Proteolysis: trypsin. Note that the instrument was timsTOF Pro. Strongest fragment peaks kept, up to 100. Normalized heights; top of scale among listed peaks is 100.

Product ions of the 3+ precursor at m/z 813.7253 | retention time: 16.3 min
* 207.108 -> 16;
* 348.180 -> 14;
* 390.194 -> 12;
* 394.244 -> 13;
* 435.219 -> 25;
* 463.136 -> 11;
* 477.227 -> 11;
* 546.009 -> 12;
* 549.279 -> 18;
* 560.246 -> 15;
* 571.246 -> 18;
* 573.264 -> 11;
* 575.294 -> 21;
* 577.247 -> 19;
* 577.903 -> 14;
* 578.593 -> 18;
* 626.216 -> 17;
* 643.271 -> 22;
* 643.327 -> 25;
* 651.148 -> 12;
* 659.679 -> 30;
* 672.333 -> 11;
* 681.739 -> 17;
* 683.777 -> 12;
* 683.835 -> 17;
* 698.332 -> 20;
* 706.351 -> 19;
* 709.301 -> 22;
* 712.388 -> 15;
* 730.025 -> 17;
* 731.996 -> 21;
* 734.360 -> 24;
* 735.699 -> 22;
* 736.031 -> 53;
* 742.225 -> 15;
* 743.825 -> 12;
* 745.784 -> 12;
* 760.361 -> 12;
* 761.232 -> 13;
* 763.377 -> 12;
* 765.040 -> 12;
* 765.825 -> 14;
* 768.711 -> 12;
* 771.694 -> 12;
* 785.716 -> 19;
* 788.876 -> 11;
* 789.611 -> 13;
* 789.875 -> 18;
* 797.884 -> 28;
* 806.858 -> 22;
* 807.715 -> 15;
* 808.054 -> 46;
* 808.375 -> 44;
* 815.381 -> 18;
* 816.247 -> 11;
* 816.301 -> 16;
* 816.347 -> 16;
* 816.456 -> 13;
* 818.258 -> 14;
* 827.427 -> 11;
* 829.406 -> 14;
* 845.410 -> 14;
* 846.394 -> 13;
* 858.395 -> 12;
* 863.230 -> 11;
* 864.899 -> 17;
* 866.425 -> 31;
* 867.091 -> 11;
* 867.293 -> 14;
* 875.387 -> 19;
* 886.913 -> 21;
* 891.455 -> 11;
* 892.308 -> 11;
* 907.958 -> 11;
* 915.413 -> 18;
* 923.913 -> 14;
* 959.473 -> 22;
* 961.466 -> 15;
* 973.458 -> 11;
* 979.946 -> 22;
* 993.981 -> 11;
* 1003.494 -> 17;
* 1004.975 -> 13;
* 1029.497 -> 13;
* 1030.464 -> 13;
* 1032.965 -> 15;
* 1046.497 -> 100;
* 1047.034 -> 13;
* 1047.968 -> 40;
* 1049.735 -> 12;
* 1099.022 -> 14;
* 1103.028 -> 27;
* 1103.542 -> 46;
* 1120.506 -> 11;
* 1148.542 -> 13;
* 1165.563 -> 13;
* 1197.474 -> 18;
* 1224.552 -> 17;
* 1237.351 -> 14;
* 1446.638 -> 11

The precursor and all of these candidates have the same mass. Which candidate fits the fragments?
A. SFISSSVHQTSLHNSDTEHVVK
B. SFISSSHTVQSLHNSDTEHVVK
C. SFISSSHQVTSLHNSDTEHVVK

(A)

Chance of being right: 99%
Labelled peaks:
1046.497  y19^2
736.031  y20^3+i
808.054  parent-NH3^3
1047.968  b19^2
866.425  y15^2
797.884  y14^2
1103.028  y20^2
435.219  b4
959.473  y17^2
735.699  y20^3
706.351  b13^2
207.108  a2
712.388  y6
807.715  parent-H2O^3
845.410  b8
348.180  y6-NH3^2
1165.563  y10
1148.542  y10-NH3
763.377  b14^2
788.876  y14-H2O^2
973.458  b9
827.427  y7
993.981  y18-H2O^2